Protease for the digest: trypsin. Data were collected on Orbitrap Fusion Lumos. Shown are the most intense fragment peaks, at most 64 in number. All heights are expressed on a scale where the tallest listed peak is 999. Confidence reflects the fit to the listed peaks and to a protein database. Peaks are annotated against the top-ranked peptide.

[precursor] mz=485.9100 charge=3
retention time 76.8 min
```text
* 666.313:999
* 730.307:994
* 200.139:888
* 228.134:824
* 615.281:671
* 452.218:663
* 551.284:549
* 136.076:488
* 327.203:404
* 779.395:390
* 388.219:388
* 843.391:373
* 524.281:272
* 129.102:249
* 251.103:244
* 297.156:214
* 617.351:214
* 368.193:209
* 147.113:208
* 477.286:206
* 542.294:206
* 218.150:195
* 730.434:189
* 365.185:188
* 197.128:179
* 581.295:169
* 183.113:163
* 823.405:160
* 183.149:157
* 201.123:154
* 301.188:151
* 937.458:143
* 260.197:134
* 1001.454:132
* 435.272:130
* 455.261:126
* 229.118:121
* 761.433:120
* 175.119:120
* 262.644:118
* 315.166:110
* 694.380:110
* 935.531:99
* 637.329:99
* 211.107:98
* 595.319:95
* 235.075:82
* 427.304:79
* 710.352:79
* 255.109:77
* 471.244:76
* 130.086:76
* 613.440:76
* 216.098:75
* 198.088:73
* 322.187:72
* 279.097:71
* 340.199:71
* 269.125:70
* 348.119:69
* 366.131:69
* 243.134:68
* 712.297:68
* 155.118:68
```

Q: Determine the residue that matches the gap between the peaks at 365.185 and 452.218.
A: The distance between the peaks is 87.033, which fits the residue mass of serine (S), 87.032.

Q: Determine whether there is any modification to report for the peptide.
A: Yes. The peptide carries the following: oxidation on M11.

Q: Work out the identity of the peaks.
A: y1 = 147.113; y2 = 218.150; y3 = 365.185; y4 = 452.218; y5 = 615.281; y6 = 730.307; y7 = 843.391; y9 = 1001.454; b2 = 228.134; b3 = 327.203; b4 = 455.261; b5 = 542.294; y1-H2O = 129.102; y1-NH3 = 130.086; y2-NH3 = 201.123; y3-CH4SO = 301.188; y4-CH4SO = 388.219; y5-CH4SO = 551.284; y6-CH4SO = 666.313; y6-H2O = 712.297; y7-CH4SO = 779.395; y9-CH4SO = 937.458; b2-NH3 = 211.107; b5-H2O = 524.281; b6-H2O = 595.319; a2 = 200.139; int. QS-H2O = 198.088; int. QS = 216.098; int. LD = 229.118; int. SM(ox) = 235.075; int. YS = 251.103; int. DY = 279.097; int. VQS-H2O = 297.156; int. VQS = 315.166; int. DYS-H2O = 348.119; int. DYS = 366.131; immonium Y = 136.076

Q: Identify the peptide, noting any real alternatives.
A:
1. NIVQSALDYSM(ox)AK 99%

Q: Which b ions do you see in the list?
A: b2, b3, b4 and b5.

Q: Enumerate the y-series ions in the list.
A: y1, y2, y3, y4, y5, y6, y7 and y9.